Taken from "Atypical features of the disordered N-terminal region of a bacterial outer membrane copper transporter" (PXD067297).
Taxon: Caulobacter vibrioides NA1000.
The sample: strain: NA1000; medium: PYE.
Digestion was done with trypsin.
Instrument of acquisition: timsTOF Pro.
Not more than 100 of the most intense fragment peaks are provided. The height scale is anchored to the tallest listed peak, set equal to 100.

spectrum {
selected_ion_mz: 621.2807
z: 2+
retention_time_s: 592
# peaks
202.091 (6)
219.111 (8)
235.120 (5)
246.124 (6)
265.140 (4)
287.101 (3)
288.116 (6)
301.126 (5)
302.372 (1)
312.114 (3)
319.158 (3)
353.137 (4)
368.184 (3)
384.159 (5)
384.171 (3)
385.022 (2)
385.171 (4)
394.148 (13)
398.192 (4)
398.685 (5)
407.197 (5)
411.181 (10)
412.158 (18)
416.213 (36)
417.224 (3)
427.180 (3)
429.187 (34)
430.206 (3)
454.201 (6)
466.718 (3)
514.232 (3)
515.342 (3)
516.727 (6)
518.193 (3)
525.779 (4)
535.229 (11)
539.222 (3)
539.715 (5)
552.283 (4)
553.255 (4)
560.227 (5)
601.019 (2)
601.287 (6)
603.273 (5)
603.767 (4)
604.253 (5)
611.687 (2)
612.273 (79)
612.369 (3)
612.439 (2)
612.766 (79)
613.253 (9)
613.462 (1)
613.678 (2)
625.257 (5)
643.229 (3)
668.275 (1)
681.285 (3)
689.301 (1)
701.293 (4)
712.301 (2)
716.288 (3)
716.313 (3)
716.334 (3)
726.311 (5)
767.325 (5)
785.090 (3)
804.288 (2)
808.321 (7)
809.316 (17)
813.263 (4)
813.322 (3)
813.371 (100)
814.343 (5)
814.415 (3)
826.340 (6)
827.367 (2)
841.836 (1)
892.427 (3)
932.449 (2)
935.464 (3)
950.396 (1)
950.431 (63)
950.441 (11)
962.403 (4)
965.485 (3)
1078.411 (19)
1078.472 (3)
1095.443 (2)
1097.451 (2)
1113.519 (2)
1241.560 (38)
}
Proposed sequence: QYHPDANPGDK (99%)
PTMs: none
Mass error: -0.3 ppm
Explained intensity: 64%
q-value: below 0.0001
Neutral mass: 1240.547 Da
Order not fixed by the main ion series: Q1-Y2, G9-D10
Fragment ions: y3 +GDK 319.158 | y4 +P 416.213 | y6 +AN 601.287 | y7 +D 716.313 | y8 +P 813.371 | y8++ 407.197 | y9 +H 950.431 | b3 +QYH 429.187 | b6 +PDA 712.301 | b7 +N 826.340 | b10 +PGD 1095.443 | y8-H2O++ 398.192 | y8-NH3++ 398.685 | y9-H2O++ 466.718 | b3-H2O 411.181 | b3-NH3 412.158 | b7-H2O 808.321 | b7-NH3 809.316 | b9-H2O 962.403 | b10-NH3 1078.411 | b10-H2O++ 539.222 | b10-NH3++ 539.715 | precursor-H2O++ 612.273 | precursor-NH3++ 612.766 | internal-HP 235.120 | internal-YH 301.126